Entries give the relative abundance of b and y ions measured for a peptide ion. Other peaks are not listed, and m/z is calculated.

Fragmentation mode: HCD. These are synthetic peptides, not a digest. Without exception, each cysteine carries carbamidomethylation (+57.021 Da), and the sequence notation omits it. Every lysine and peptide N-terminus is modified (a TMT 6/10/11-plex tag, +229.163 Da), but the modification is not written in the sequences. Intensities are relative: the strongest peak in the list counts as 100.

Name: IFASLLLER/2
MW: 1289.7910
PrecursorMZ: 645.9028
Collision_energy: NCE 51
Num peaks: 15
175.119 100 y1
304.162 12 y2
322.211 2 y5^2+
343.254 64 b1
417.246 8 y3
490.323 50 b2
530.330 6 y4
561.360 64 b3
643.414 3 y5
648.392 94 b4
730.446 3 y6
761.476 16 b5
801.483 4 y7
874.560 2 b6
948.551 5 y8

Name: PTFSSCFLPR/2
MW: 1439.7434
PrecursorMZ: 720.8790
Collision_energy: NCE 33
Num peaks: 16
175.119 52 y1
272.172 83 y2
327.223 5 b1
385.256 20 y3
428.271 38 b2
532.324 13 y4
575.339 28 b3
662.371 27 b4
749.403 23 b5
779.387 20 y6
866.419 42 y7
909.434 80 b6
1013.487 42 y8
1056.502 100 b7
1114.535 25 y9
1169.586 88 b8

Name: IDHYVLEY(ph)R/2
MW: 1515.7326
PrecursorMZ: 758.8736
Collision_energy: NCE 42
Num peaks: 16
175.119 46 y1
343.254 27 b1
379.705 40 b4^2+
418.149 72 y2
429.240 16 b5^2+
458.281 100 b2
547.191 11 y3
595.340 66 b3
660.275 16 y4
758.403 15 b4
857.472 12 b5
922.407 14 y6
970.556 6 b6
1059.466 36 y7
1099.599 6 b7
1174.493 8 y8

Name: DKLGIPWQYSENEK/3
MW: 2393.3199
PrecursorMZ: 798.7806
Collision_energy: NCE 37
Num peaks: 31
345.197 12 b1
351.731 7 b2^2+
376.276 35 y1
408.273 12 b3^2+
436.784 100 b4^2+
493.326 97 b5^2+
505.318 20 y2
541.852 22 b6^2+
619.361 35 y3
634.892 25 b7^2+
698.921 33 b8^2+
702.455 11 b2
705.349 3 y9^2+
748.404 22 y4
780.453 5 b9^2+
790.401 1 y11^2+
815.539 12 b3
823.969 3 b10^2+
835.436 57 y5
872.561 64 b4
888.490 1 b11^2+
945.512 1 b12^2+
985.645 50 b5
998.499 53 y6
1025.572 2 y13^2+
1082.697 1 b6
1126.558 20 y7
1268.777 5 b7
1312.637 7 y8
1396.835 2 b8
1409.690 18 y9

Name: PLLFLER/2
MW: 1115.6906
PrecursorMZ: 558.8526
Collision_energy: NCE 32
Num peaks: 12
175.119 100 y1
304.162 4 y2
327.223 1 b1
417.246 4 y3
440.307 20 b2
553.391 45 b3
564.314 10 y4
677.398 11 y5
700.460 61 b4
790.482 9 y6
813.544 40 b5
942.586 59 b6

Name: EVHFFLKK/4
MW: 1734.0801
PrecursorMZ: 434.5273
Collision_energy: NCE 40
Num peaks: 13
298.174 23 b3^2+
359.213 100 b1
367.270 15 y2^2+
371.708 3 b4^2+
376.276 22 y1
423.812 28 y3^2+
458.281 96 b2
497.347 42 y4^2+
570.881 22 y5^2+
595.340 33 b3
639.410 1 y6^2+
733.534 2 y2
742.409 3 b4

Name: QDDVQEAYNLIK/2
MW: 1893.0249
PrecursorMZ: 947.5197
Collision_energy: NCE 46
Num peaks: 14
358.229 18 b1
376.276 29 y1
473.256 30 b2
489.360 10 y2
588.283 100 b3
602.444 4 y3
687.351 22 b4
716.487 2 y4
815.410 20 b5
879.550 1 y5
944.452 17 b6
1015.489 8 b7
1178.553 2 b8
1292.596 2 b9

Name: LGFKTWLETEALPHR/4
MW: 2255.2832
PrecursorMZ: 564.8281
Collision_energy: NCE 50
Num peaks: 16
175.119 100 y1
205.119 11 y3^2+
312.178 19 y2
343.254 38 b1
400.276 27 b2
409.231 65 y3
452.805 47 b4^2+
503.328 53 b5^2+
522.315 14 y4
547.344 13 b3
593.352 21 y5
596.368 28 b6^2+
652.910 12 b7^2+
717.431 14 b8^2+
722.394 9 y6
823.442 6 y7

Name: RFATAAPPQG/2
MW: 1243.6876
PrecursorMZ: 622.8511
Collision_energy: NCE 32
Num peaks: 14
204.098 3 y2
301.151 21 y3
386.271 2 b1
388.734 3 b5^2+
398.203 100 y4
424.253 26 b6^2+
469.241 3 y5
472.779 64 b7^2+
521.306 14 b8^2+
585.335 29 b9^2+
705.424 2 b4
776.462 10 b5
847.499 73 b6
944.552 3 b7

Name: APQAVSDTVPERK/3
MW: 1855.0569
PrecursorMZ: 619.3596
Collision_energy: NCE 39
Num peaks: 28
266.692 16 y2^2+
301.207 80 b1
376.276 16 y1
379.740 21 y4^2+
398.260 2 b2
429.274 5 y5^2+
479.798 100 y6^2+
526.319 12 b3
532.377 4 y2
537.311 3 y7^2+
580.827 5 y8^2+
597.356 24 b4
630.361 4 y9^2+
665.880 9 y10^2+
696.424 11 b5
729.909 5 y11^2+
758.472 12 y4
778.436 50 y12^2+
783.456 2 b6
857.541 2 y5
898.483 17 b7
958.588 5 y6
999.531 4 b8
1073.615 2 y7
1098.599 2 b9
1160.647 5 y8
1259.716 2 y9
1330.753 2 y10

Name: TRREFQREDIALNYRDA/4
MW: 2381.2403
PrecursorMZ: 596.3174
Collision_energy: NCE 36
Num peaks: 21
205.082 4 y2
322.214 30 b3^2+
361.183 2 y3
401.902 6 b7^3+
444.916 8 b8^3+
483.258 100 b9^3+
487.319 4 b2
520.953 6 b10^3+
524.246 6 y4
544.632 9 b11^3+
582.327 11 b12^3+
620.341 17 b13^3+
632.650 9 y15^3+
638.289 23 y5
674.695 6 b14^3+
751.373 15 y6
805.900 4 y13^2+
816.444 11 b11^2+
822.410 13 y7
870.421 8 y14^2+
935.495 34 y8

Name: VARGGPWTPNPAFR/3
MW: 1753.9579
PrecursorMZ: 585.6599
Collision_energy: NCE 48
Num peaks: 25
175.119 100 y1
245.642 3 y4^2+
278.692 12 b3^2+
307.203 4 b4^2+
322.187 15 y2
329.239 43 b1
335.714 11 b5^2+
351.190 2 y6^2+
384.240 11 b6^2+
393.224 8 y3
400.276 26 b2
477.280 23 b7^2+
490.277 58 y4
527.803 33 b8^2+
556.377 4 b3
604.320 15 y5
633.351 26 b10^2+
670.420 4 b5
701.373 50 y6
717.396 2 b12^2+
802.421 8 y7
953.552 3 b7
988.500 3 y8
1142.574 2 y10
1199.596 2 y11

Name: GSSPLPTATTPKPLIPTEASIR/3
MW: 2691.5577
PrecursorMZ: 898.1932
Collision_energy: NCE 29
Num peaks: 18
175.119 25 y1
446.272 25 y4
461.256 25 b3
671.393 88 b5
773.415 62 y7
775.977 100 y12^2+
798.972 75 b12^2+
826.501 25 y13^2+
886.499 25 y8
904.040 25 b14^2+
940.530 12 b8
960.582 50 b15^2+
1011.593 38 y17^2+
1041.578 25 b9
1096.636 100 y10
1116.662 25 y19^2+
1142.625 25 b10
1550.947 62 y12